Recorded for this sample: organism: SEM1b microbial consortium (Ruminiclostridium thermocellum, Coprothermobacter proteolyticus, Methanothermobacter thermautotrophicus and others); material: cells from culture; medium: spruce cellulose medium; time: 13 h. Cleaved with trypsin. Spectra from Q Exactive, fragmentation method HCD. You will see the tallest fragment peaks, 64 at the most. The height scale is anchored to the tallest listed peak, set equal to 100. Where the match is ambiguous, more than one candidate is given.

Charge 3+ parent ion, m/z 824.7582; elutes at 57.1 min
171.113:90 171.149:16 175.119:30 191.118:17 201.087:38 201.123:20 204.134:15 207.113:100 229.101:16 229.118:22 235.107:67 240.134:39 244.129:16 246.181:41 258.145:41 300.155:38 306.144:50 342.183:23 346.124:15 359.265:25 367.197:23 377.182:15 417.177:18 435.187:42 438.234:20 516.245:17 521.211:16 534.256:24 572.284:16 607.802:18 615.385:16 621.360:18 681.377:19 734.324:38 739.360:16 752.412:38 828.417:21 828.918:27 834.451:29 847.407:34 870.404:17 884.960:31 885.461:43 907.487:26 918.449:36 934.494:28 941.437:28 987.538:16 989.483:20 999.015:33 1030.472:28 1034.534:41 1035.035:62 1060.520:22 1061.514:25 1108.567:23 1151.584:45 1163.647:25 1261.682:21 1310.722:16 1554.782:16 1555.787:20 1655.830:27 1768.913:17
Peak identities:
  171.113 b2
  240.134 b3-H2O
  246.181 y2
  258.145 b3
  300.155 internal AEV
  306.144 internal SFA
  346.124 internal TDE
  359.265 y3
  435.187 internal SFAE
  615.385 y5
  828.417 y13++
  828.918 y13++ M+1
  884.960 y14++
  885.461 y14++ M+1
  907.487 y7
  934.494 y15++
  999.015 y16++
  1034.534 y17++
  1035.035 y17++ M+1
  1151.584 y19++
  1163.647 y9
  1310.722 y10
  1554.782 y12
  1555.787 y12 M+1
  1655.830 y13
  1768.913 y14
Likeliest peptide: AVSFAEVLTDEFKQYQ(+0.98)QQIVK
Conf.: fairly high
Lower-ranked matches: none found
Calculated mass: 2471.2584 Da; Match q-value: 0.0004; Protein: Serine hydroxymethyltransferase (glyA, A3DEB1); Location: 270-290; Protein's organism: Acetivibrio thermocellus; Observed mass: 2471.253 Da; Order not shown by the fragments: A1-V2, D10-E11, K13-Q14, Y15-Q16, V20-K21